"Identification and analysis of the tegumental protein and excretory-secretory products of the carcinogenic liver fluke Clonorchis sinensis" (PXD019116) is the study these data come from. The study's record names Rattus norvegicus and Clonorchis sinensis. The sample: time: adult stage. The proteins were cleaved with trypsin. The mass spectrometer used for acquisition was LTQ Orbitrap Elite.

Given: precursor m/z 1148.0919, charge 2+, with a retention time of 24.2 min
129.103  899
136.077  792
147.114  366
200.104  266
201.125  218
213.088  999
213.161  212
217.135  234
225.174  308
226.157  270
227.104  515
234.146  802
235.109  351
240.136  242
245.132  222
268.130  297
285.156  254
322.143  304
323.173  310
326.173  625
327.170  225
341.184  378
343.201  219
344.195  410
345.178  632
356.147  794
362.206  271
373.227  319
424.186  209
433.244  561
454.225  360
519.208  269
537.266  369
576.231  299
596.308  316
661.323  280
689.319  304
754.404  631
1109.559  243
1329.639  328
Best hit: KPDLQTAPEEYGLVSAYAQSK, probability 98%
PTMs: none | Monoisotopic mass: 2294.1430 Da | Precursor error: +11.4 ppm | Bond coverage: 9 of 20 | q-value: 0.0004 | Stretches of unproven order: K1-P2, L4-E10, Y11-G12, L13-A16
Explained peaks: 147.114 is y1+ | 234.146 is y2+ | 362.206 is y3+ | 433.244 is y4+ | 596.308 is y5+ | 226.157 is b2+ | 341.184 is b3+ | 1109.559 is b10+ | 1329.639 is b12+ | 129.103 is y1-H2O+ | 344.195 is y3-H2O+ | 345.178 is y3-NH3+ | 323.173 is b3-H2O+ | 322.143 is int. SAY | 326.173 is int. PDL | 343.201 is int. LQT | 356.147 is int. PEE | 519.208 is int. PEEY | 576.231 is int. PEEYG | 689.319 is int. PEEYGL | 136.077 is immonium Y